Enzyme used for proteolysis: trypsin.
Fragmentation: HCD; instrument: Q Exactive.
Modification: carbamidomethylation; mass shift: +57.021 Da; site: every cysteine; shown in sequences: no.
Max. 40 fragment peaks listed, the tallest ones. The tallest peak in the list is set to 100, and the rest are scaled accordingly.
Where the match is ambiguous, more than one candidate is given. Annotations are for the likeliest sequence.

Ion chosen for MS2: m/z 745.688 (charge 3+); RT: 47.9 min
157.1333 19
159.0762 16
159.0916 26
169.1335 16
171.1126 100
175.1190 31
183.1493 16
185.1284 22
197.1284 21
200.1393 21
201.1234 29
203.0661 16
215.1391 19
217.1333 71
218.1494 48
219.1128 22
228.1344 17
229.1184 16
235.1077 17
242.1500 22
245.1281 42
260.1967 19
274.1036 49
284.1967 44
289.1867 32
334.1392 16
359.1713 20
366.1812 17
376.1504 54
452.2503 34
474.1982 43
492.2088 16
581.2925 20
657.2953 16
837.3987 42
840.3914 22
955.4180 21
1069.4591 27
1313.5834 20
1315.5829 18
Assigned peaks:
mz,ion
218.15,y2 +AK
289.19,y3 +A
452.25,y4 +Y
581.29,y5 +E
840.39,y7 +CV
955.42,y8 +D
1069.46,y9 +N
1313.58,y11 +PF
657.30,y11++
171.11,b2 +AV
284.20,b3 +L
200.14,y2-H2O
201.12,y2-NH3
274.10,int ASD
334.14,int DAF
359.17,int PFN
366.18,int AFF
474.20,int PFND
Sequence: AVLASDAFFPFNDCVEYAAK
Reliability: 99%
Mods: only the fixed ones
Formula: C103H147N23O31S
Matched intensity: 51%
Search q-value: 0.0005
Precursor neutral mass: 2234.042 Da